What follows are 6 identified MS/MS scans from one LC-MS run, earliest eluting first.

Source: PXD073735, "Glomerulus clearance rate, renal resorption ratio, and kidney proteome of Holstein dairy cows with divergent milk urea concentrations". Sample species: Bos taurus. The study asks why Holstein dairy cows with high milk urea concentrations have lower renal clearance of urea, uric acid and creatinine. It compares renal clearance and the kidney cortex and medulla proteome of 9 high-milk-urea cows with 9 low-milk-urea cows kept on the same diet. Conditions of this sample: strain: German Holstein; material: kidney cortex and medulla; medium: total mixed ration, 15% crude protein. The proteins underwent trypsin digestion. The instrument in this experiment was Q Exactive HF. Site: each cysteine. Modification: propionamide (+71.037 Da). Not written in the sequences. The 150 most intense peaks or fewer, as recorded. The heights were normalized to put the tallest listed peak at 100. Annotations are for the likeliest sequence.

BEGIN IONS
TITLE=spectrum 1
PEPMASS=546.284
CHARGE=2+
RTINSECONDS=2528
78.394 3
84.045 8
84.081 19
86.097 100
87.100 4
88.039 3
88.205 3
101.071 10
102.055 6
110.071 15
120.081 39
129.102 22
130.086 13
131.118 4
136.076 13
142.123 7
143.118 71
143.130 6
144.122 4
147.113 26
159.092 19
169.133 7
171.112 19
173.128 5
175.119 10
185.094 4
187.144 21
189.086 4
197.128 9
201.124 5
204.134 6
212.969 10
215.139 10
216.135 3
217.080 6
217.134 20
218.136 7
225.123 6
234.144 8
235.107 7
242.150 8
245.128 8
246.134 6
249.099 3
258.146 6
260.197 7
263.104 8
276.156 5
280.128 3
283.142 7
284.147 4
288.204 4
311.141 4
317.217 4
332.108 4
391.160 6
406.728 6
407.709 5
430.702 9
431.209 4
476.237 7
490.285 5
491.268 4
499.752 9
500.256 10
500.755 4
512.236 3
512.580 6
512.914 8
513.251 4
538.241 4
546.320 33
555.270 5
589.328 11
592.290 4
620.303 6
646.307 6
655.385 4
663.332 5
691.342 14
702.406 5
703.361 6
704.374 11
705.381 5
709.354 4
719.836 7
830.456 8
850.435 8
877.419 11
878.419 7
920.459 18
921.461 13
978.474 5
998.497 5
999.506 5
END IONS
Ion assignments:
84.05: immonium E-H2O
84.08: immonium K-NH3
86.10: immonium L/I
87.10: immonium L/I isotope
102.06: immonium E
129.10: y1-H2O+
130.09: y1-NH3+
147.11: y1+
159.09: immonium W
187.14: a2+
197.13: b2-H2O+
215.14: b2+
317.22: y3+
430.70: y7-NH3++
491.27: y4+
620.30: y5+
691.34: y6+
877.42: y7+
878.42: y7+ isotope
978.47: y8+
Proposed peptide: LTWAECAVK (prob. 0.90)
Protein's organism: Bos taurus
Likely co-fragmented peptide: FDQLLAEEK (2+), giving b2+ 263.10, y2+ 276.16, b3+ 391.16, y4+ 476.24, y6+ 702.41, y7+ 830.46

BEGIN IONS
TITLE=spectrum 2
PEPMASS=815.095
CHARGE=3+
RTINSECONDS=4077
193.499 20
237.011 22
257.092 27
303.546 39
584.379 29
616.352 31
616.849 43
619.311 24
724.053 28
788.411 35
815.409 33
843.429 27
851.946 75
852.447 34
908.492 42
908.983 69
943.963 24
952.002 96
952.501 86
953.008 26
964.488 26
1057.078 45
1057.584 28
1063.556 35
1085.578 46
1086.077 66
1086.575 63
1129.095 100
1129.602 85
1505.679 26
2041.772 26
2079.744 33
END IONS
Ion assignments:
584.38: y5+
616.35: y10++
616.85: y10++ isotope
843.43: y14-NH3++
851.95: y14++
852.45: y14++ isotope
908.49: y15++
952.00: y16++
952.50: y16++ isotope
953.01: y16++ 2nd isotope
1057.08: y18++
1057.58: y18++ isotope
1085.58: y19++
1086.08: y19++ isotope
1086.58: y19++ 2nd isotope
1129.10: y20++
1129.60: y20++ isotope
Proposed peptide: WSGPLSLQEVDERPQHPLQVK (prob. 0.90)
Protein's organism: Bos taurus

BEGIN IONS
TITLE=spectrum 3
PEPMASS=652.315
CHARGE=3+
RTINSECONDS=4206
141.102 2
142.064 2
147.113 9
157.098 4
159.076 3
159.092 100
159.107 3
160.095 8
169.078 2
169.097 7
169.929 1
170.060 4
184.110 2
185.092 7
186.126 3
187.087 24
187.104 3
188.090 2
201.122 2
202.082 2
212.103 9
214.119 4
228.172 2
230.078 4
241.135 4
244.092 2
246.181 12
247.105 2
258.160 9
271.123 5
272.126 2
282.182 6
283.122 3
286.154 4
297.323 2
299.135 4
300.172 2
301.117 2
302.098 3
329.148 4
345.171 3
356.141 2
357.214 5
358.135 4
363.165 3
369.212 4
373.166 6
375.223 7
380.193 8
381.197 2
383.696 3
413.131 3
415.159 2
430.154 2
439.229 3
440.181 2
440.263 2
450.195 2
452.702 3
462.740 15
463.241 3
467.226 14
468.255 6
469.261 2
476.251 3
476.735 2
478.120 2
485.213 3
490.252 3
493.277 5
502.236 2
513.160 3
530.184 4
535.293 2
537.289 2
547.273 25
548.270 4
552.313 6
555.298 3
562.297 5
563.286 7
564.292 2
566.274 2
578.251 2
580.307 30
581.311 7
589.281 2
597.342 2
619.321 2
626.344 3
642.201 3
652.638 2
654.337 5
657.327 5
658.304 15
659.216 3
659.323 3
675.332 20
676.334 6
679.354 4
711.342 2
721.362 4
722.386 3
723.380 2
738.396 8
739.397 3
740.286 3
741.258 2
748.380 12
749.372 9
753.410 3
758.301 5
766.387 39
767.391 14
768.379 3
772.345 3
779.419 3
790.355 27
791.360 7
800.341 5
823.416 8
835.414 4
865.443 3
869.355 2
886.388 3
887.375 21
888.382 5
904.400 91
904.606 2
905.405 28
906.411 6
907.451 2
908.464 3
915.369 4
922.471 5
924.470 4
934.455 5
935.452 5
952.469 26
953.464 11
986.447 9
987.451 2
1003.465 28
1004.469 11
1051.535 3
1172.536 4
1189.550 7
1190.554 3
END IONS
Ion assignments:
141.10: int. PA-CO
147.11: y1+
157.10: a2+
159.09: immonium W
160.10: immonium W isotope
169.10: int. PA
184.11: int. PN-CO
185.09: b2+
202.08: int. ND-CO
212.10: int. PN
214.12: int. VN
228.17: y2-H2O+
230.08: int. ND
244.09: int. DQ
246.18: y2+
258.16: int. WV-CO
282.18: int. PAL
286.15: int. WV
299.14: b3+
300.17: int. LW
301.12: int. DQG
302.10: int. GDE
329.15: int. VND
345.17: int. WW-CO
357.21: y3-H2O+
358.14: int. NDQ
373.17: int. WW
375.22: y3+
380.19: int. PNPA
381.20: int. PNPA isotope
415.16: int. NDQG
430.15: int. QGDE
439.23: a5+
450.20: b5-NH3+
452.70: y8++
467.23: b5+
490.25: y4+
493.28: int. PNPAL
502.24: y9++
547.27: y5+
552.31: a6+
562.30: b6-H2O+
563.29: b6-NH3+
564.29: b6-NH3+ isotope
580.31: b6+
581.31: b6+ isotope
654.34: int. PALWW
657.33: y6-H2O+
658.30: y6-NH3+
675.33: y6+
676.33: y6+ isotope
679.35: int. PNPALW
738.40: a7+
739.40: a7+ isotope
748.38: b7-H2O+
753.41: int. PALWWV
766.39: b7+
767.39: b7+ isotope
772.35: y7-H2O+
790.36: y7+
791.36: y7+ isotope
886.39: y8-H2O+
887.38: y8-NH3+
888.38: y8-NH3+ isotope
904.40: y8+
905.41: y8+ isotope
906.41: y8+ 2nd isotope
924.47: a8+
934.46: y16++
952.47: b8+
986.45: y9-NH3+
987.45: y9-NH3+ isotope
1003.47: y9+
1004.47: y9+ isotope
1051.54: b9+
1189.55: y10+
1190.55: y10+ isotope
Proposed peptide: SPNPALWWVNDQGDEVK (prob. 0.99)
Protein's organism: Bos taurus

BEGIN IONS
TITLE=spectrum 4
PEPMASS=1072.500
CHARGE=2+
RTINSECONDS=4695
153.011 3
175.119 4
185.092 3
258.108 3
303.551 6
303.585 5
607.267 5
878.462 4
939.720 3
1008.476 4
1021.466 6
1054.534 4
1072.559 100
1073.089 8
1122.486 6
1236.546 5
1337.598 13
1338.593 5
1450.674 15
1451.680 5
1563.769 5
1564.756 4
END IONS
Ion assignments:
175.12: y1+
607.27: y5+
1021.47: y8+
1122.49: y9+
1236.55: y10+
1337.60: y11+
1338.59: y11+ isotope
1450.67: y12+
1451.68: y12+ isotope
1563.77: y13+
Proposed peptide: GFTTCILTNTWLDDSTER (prob. 0.90)
Protein's organism: Bos taurus

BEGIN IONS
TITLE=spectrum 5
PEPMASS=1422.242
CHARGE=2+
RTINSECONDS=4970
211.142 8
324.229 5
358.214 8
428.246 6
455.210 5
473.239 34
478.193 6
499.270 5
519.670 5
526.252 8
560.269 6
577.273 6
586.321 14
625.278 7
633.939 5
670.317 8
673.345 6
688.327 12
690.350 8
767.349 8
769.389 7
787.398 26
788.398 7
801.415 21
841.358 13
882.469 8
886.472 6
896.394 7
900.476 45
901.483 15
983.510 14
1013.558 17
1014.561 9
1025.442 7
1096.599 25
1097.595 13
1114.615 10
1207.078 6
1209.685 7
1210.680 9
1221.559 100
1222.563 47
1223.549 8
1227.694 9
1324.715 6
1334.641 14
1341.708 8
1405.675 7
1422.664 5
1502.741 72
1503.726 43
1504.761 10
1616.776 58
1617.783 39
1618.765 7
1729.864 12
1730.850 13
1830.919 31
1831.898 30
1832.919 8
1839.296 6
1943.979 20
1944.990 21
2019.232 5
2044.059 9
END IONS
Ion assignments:
211.14: b2+
324.23: b3+
428.25: int. SQVI
455.21: int. PVEE
473.24: int. PIFD
478.19: int. FDSQ
526.25: int. PVEEA
560.27: int. PIFDS
586.32: b5+
625.28: y5+
673.35: b6+
688.33: int. PIFDSQ
767.35: y7+
801.42: b7+
882.47: b8-H2O+
896.39: y8+
900.48: b8+
901.48: b8+ isotope
1013.56: b9+
1014.56: b9+ isotope
1025.44: y9+
1096.60: b10-H2O+
1097.60: b10-H2O+ isotope
1114.62: b10+
1209.69: b11-H2O+
1210.68: b11-NH3+
1221.56: y11+
1222.56: y11+ isotope
1227.69: b11+
1324.72: b12-NH3+
1334.64: y12+
1405.68: y13+
1502.74: y14+
1616.78: y15+
1617.78: y15+ isotope
1729.86: y16+
1830.92: y17+
1943.98: y18+
1944.99: y18+ isotope
Proposed peptide: LPIFDSQVITINPALPVEEAAEDYAK (prob. 0.99)
Protein's organism: Bos taurus

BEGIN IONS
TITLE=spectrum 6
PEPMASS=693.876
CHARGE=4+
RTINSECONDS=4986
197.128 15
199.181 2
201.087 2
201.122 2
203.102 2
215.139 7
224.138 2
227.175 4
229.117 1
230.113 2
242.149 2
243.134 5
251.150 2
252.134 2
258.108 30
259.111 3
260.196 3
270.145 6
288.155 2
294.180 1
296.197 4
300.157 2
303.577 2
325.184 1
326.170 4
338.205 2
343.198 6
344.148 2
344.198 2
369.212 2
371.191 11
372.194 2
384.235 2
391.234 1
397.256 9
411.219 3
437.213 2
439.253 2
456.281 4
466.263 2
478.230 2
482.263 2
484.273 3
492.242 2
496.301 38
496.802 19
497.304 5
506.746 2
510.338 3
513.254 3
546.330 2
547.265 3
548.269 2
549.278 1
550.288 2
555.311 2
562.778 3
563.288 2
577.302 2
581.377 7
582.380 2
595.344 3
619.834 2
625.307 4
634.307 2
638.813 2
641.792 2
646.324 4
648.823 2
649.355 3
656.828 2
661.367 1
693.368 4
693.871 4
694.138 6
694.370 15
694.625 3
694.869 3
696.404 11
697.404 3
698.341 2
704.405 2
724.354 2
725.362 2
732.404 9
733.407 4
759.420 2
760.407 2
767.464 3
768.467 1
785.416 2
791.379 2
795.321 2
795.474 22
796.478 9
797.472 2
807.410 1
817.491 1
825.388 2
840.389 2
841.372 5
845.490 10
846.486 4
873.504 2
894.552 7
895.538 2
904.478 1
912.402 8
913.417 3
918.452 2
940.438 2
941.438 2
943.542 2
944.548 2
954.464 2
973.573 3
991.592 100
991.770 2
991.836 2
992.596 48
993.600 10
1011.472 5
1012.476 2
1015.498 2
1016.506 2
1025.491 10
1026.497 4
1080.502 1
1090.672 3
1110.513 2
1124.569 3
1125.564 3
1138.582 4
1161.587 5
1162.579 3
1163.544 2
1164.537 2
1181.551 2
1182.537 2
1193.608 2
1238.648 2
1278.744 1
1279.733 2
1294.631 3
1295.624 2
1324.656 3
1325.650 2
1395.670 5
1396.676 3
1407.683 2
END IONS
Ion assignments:
197.13: int. VP
199.18: int. IL-CO
201.09: int. AE
201.12: int. TV
215.14: int. EI-CO
227.18: int. IL
230.11: a3+
243.13: int. EI
251.15: int. LH
258.11: b3+
259.11: b3+ isotope
260.20: y2+
270.15: int. VST-H2O
288.16: int. VST
296.20: int. VPV
300.16: int. LAD
343.20: a4+
344.20: a4+ isotope
371.19: b4+
372.19: b4+ isotope
397.26: y3+
437.21: int. DALH
439.25: y8-NH3++
456.28: a5+
466.26: b5-H2O+
478.23: int. KDYA
482.26: int. PVVDA
484.27: b5+
492.24: int. DTFK
496.30: y9++
496.80: y9++ isotope
497.30: y9++ 2nd isotope
510.34: y4+
555.31: b6+
581.38: y5+
582.38: y5+ isotope
595.34: int. PVVDAL
693.87: precursor++++
696.40: y6+
697.40: y6+ isotope
698.34: b13++
791.38: b15++
795.47: y7+
796.48: y7+ isotope
894.55: y8+
918.45: b9+
973.57: y9-H2O+
991.59: y9+
992.60: y9+ isotope
993.60: y9+ 2nd isotope
1090.67: y10+
1161.59: b11+
1278.74: y12+
1324.66: b12+
1325.65: b12+ isotope
1395.67: b13+
1396.68: b13+ isotope
Proposed peptide: GAEILADTFKDYAVSTVPVVDALHLK (prob. 0.99)
Protein's organism: Bos taurus